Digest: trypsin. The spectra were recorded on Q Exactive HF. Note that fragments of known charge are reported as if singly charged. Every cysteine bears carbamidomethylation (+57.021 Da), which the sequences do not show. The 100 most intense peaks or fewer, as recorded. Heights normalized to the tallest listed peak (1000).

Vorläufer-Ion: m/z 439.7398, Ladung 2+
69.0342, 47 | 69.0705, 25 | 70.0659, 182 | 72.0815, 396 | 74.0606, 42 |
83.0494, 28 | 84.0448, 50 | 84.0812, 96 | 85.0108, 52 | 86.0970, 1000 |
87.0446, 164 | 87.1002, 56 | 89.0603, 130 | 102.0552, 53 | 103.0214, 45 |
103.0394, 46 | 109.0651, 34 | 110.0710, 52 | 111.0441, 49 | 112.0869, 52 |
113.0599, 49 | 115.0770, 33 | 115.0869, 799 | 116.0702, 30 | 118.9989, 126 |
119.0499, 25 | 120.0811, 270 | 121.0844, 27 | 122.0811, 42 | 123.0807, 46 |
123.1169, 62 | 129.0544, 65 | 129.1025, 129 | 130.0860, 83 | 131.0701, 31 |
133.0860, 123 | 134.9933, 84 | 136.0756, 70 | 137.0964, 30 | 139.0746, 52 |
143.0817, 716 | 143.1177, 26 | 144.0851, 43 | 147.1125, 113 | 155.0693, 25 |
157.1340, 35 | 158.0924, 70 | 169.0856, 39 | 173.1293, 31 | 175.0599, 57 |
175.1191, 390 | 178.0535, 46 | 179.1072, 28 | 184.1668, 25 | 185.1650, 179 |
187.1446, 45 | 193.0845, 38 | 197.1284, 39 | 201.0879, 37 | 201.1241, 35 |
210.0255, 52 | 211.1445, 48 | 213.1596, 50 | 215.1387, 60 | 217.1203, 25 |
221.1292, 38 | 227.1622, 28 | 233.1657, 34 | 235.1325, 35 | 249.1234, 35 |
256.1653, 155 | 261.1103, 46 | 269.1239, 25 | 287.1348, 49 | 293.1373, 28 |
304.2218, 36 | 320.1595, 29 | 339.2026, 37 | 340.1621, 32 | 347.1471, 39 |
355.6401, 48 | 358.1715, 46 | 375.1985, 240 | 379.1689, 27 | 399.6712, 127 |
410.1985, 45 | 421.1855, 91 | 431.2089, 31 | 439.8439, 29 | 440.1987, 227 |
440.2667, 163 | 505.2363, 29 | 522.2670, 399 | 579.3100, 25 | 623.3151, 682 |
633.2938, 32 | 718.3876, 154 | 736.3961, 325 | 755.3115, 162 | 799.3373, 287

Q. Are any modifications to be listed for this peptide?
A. Yes, carbamylation on the N-terminus.

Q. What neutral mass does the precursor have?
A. M = (m/z − 1.00728) × 2 = 877.465 Da.

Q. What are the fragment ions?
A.
* 72.08 = immonium V
* 74.06 = immonium T
* 84.04 = immonium E-H2O
* 86.10 = immonium L/I
* 87.10 = immonium L/I iso1
* 102.06 = immonium E
* 112.09 = immonium R-NH3
* 115.09 = a1
* 120.08 = immonium F
* 121.08 = immonium F iso1
* 143.08 = b1
* 144.09 = b1 iso1
* 158.09 = y1-NH3
* 175.12 = y1
* 187.14 = int. LT-CO
* 197.13 = int. LT-H2O
* 201.09 = int. AE
* 215.14 = int. LT
* 221.13 = int. TF-CO
* 249.12 = int. TF
* 256.17 = b2
* 287.13 = y2-NH3
* 320.16 = int. TFA
* 339.20 = b3-H2O
* 358.17 = y3-NH3
* 375.20 = y3
* 505.24 = y4-NH3
* 522.27 = y4
* 623.32 = y5
* 718.39 = y6-H2O
* 736.40 = y6

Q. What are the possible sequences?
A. [Carbamyl]-VLTFAER
P(correct): 90%

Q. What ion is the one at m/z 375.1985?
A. The peak at m/z 375.1985 is y3: the last 3 residues (AER), charge 1+.

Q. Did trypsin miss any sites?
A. No.

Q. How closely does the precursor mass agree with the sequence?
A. The theoretical value, m/z 439.7402, yields a relative error of -0.8 ppm.

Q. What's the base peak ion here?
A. mz=86.0970; ion=immonium L/I; description=the immonium ion of leucine or isoleucine